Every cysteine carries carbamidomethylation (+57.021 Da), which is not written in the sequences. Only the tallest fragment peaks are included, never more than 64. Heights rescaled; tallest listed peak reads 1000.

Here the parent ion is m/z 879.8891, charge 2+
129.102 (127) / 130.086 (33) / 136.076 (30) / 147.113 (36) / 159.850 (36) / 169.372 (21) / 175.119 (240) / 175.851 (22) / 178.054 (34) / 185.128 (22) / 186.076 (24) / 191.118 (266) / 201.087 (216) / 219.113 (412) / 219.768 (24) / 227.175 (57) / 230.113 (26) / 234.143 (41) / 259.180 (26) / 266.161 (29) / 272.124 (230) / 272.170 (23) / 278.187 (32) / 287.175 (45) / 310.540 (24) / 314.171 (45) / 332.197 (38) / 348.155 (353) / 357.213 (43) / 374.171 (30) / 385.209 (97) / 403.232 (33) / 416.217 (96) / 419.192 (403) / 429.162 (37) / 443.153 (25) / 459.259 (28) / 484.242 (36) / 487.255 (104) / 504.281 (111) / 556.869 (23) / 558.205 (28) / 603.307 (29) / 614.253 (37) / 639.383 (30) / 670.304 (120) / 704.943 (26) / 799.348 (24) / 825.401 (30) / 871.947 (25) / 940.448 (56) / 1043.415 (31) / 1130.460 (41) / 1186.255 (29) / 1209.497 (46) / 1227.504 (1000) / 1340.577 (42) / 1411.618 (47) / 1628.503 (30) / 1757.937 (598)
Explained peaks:
147.11  y1
234.14  y2
484.24  y4
670.30  y6
799.35  y7
1043.42  y9
1227.50  y11
614.25  y11^2+
1340.58  y12
1411.62  y13
219.11  b2
348.16  b3
419.19  b4
129.10  y1-18
130.09  y1-17
1209.50  y11-18
191.12  a2
185.13  AL internal
201.09  AE internal
272.12  AEA internal
314.17  EAL internal
385.21  AEAL internal
429.16  PSDE internal
558.21  PSDEE internal
136.08  imm. Y
Best candidate: FAEALPSDEEGESYSK 0.99
Mods: none
Calculated monoisotopic mass: 1757.7632 Da
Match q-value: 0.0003
Source protein: Proenkephalin-A (PENK, P01210)
Position in protein: 237-252
Protein's organism: Homo sapiens
Order taken from the database: F1-A2, P6-S7, D8-E9, G11-E12, S13-Y14

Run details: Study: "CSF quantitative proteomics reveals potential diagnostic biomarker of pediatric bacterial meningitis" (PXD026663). The sample material stems from Homo sapiens. Recorded for this sample: material: cerebrospinal fluid. Protease: trypsin. The instrument was Q Exactive. Multiply charged fragments may be listed at their singly charged m/z, since the data were charge-deconvoluted.